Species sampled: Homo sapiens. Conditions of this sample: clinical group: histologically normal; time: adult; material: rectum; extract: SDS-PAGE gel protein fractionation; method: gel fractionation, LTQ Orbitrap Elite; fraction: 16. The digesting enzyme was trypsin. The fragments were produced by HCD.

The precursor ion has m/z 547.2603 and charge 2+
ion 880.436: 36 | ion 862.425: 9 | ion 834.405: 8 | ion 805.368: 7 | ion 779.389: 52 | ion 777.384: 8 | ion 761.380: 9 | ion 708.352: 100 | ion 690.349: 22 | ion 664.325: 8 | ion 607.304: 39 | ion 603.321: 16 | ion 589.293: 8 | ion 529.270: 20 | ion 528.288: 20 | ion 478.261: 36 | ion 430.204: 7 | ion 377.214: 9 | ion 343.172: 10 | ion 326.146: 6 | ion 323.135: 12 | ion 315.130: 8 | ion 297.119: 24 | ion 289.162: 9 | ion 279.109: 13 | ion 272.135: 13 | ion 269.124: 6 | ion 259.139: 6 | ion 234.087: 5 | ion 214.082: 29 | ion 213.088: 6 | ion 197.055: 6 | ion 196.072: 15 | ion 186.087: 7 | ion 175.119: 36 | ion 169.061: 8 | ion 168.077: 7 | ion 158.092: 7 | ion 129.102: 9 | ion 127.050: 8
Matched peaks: y1+ +R at 175.119; y3+ +TT at 377.214; y4+ +T at 478.261; y5+ +E at 607.304; y6+ +T at 708.352; y7+ +A at 779.389; y8+ +T at 880.436; b2+ +[Acetyl]-GN at 214.082; b3+ +T at 315.130; y1-NH3+ at 158.092; y2-NH3+ at 259.139; y5-H2O+ at 589.293; y7-H2O+ at 761.380; y8-H2O+ at 862.425; b2-H2O+ at 196.072; b2-NH3+ at 197.055; b3-H2O+ at 297.119; a2+ at 186.087
Putative peptide: [Acetyl]-GNTATETTTR
Confidence: almost certain
Other contenders: none in contention
Mods: acetylation on the N-terminus
Monoisotopic mass: 1092.5047 Da
Error: +1.2 ppm
Intensity explained: 66%
Backbone bonds with an ion: 7 of 9
Organism: Homo sapiens
Measured neutral mass: 1092.506 Da
Order not fixed by the main ion series: G1-N2